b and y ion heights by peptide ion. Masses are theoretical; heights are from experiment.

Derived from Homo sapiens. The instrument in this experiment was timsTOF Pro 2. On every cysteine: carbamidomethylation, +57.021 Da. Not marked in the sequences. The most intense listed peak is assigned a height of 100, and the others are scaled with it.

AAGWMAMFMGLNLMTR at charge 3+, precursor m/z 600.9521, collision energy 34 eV
386.182 (51) b4 / 407.207 (37) y3 / 517.223 (70) b5 / 520.291 (16) y4 / 588.260 (56) b6 /
634.334 (77) y5 / 719.300 (46) b7 / 747.418 (100) y6 / 804.440 (59) y7 / 935.480 (42) y8 /
1054.431 (31) b10 / 1082.549 (48) y9

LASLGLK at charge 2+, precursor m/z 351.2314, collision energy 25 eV
317.218 (98) y3 / 430.302 (100) y4 / 442.266 (66) b5 / 517.334 (66) y5 / 588.372 (57) y6

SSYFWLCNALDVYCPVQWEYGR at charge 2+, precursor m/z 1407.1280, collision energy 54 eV
485.203 (31) b4 / 524.246 (60) y4 / 671.282 (90) b5 / 710.326 (42) y5 / 784.366 (66) b6 /
838.384 (42) y6 / 944.397 (79) b7 / 1034.505 (100) y8 / 1129.477 (9) b9 / 1242.561 (16) b10 /
1456.657 (48) b12 / 1619.720 (7) b13

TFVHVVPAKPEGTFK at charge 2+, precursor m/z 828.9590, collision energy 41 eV
249.123 (100) b2 / 584.319 (84) b5 / 678.346 (90) y6 / 683.388 (52) b6 / 974.531 (64) y9 /
1073.599 (83) y10

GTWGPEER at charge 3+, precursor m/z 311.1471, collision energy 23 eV
294.143 (100) y5(2+) / 345.156 (37) b3 / 387.182 (81) y6(2+) / 433.204 (76) y3

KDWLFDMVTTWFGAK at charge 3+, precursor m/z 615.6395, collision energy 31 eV
405.711 (100) y7(2+) / 422.240 (39) y4 / 543.293 (70) b4 / 608.319 (43) y5 / 709.367 (74) y6 /
805.388 (65) b6 / 810.414 (81) y7 / 814.384 (74) b13(2+) / 909.483 (47) y8 / 936.428 (83) b7 /
1035.497 (8) b8

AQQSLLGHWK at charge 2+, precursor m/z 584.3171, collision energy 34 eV
333.192 (100) y2 / 527.273 (66) y4 / 528.278 (84) b5 / 640.357 (43) y5 / 641.362 (75) b6 /
753.441 (93) y6 / 840.473 (88) y7 / 968.531 (59) y8